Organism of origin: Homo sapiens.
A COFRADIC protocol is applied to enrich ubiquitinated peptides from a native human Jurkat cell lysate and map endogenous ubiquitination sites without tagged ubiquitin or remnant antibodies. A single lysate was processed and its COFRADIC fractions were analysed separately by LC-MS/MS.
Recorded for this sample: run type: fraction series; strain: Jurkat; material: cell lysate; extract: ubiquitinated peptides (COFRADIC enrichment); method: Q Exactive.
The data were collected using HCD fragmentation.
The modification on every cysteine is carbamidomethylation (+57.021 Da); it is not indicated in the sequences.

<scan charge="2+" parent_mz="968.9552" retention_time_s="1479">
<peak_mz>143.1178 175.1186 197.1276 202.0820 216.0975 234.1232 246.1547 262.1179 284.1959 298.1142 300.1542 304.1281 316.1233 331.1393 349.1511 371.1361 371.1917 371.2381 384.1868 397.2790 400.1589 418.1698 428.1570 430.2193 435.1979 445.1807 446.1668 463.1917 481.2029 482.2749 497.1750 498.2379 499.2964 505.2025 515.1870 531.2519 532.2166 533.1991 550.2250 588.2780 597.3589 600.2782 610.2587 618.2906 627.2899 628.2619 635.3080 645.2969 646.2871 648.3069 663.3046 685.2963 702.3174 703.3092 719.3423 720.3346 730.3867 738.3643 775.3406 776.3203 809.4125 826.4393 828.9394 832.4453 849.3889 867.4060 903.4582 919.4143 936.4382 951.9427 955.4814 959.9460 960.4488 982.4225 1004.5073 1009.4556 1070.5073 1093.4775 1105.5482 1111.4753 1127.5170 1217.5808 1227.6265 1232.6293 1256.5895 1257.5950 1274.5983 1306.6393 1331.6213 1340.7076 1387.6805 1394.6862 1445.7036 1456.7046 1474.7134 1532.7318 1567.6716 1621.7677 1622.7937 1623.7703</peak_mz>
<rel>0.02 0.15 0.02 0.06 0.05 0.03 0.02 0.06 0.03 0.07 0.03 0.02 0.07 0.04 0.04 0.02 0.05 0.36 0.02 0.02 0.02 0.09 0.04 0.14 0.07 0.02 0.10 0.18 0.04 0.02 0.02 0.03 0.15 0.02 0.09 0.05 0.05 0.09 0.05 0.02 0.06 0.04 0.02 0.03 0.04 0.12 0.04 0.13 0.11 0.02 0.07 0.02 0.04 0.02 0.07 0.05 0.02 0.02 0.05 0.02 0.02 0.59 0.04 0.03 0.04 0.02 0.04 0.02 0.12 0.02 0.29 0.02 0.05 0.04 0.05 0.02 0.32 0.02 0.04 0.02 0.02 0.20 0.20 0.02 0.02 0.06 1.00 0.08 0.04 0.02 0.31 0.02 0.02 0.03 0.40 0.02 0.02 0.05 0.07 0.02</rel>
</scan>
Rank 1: GGSNFSLGFDEPTEQPVR
Confidence: secure
PTMs: none; Theoretical neutral mass: 1935.8963 Da; Error: -0.2 ppm; Intensity explained: 70%; Bond coverage: 12 of 17; Protein match: Jupiter microtubule associated homolog 1 (JPT1, Q9UK76); Protein positions: 26-43; Precursor neutral mass: 1935.896 Da
Labelled peaks: y1 = 175.1186; internal PV = 197.1276; b3 = 202.0820; internal NF-CO = 234.1232; internal NF = 262.1179; b4-H2O = 298.1142; b4 = 316.1233; internal SNF-H2O = 331.1393; internal SNF = 349.1511; y3 = 371.2381; a5 = 435.1979; b5-H2O = 445.1807; b5-NH3 = 446.1668; b5 = 463.1917; y4-NH3 = 482.2749; y4 = 499.2964; b6-H2O = 532.2166; b6-NH3 = 533.1991; b6 = 550.2250; a7 = 635.3080; b7-H2O = 645.2969; b7-NH3 = 646.2871; b7 = 663.3046; b8-H2O = 702.3174; b8-NH3 = 703.3092; b8 = 720.3346; y7-NH3 = 809.4125; y7 = 826.4393; b9-H2O = 849.3889; b9 = 867.4060; y8 = 955.4814; precursor-H2O++ = 959.9460; precursor-NH3++ = 960.4488; b10 = 982.4225; y9 = 1070.5073; b11 = 1111.4753; y10 = 1217.5808; y11-H2O = 1256.5895; y11 = 1274.5983; y12 = 1387.6805; y13-H2O = 1456.7046; y13 = 1474.7134; y14 = 1621.7677